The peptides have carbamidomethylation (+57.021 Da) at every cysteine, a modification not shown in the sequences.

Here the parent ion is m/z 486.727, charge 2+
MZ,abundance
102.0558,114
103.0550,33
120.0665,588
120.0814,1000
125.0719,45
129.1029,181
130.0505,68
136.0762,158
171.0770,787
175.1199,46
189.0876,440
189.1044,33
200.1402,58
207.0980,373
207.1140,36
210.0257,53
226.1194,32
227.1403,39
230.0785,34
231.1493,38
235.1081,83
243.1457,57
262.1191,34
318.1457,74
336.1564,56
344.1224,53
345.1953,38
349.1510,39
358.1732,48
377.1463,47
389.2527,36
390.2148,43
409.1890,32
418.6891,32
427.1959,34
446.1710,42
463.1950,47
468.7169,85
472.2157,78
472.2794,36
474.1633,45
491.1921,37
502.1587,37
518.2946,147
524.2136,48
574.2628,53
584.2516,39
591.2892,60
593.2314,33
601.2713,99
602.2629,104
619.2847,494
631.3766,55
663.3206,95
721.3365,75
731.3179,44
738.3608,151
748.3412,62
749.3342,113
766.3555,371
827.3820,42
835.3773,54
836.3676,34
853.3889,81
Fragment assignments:
120.0665	y1
207.0980	y2
243.1457	b2
358.1732	b3
472.2157	b5
619.2847	b6
766.3555	b7
853.3889	b8
427.1959	b8++
102.0558	y1-H2O
189.0876	y2-H2O
336.1564	y3-H2O
226.1194	b2-NH3
601.2713	b6-H2O
602.2629	b6-NH3
748.3412	b7-H2O
749.3342	b7-NH3
835.3773	b8-H2O
591.2892	a6
738.3608	a7
207.1140	int. FS-CO
230.0785	int. ND
235.1081	int. FS
262.1191	int. GGF
344.1224	int. NDGG
377.1463	int. DGGF
409.1890	int. GGFF
120.0814	imm F
What it could be: {"KNDGGFFST": "99%"}
PTMs: none; Bond coverage: 6 of 8; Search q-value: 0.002; From protein: Cilia- and flagella-associated protein 276 (Cfap276, Q9DAD0); Organism: Mus musculus; Observed mass: 971.439 Da; Order taken from the database: K1-N2

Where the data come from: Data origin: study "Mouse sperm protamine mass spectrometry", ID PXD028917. The origin of the sample is Mus musculus. The peptides come from proteins digested with trypsin. MS/MS acquired on Q Exactive.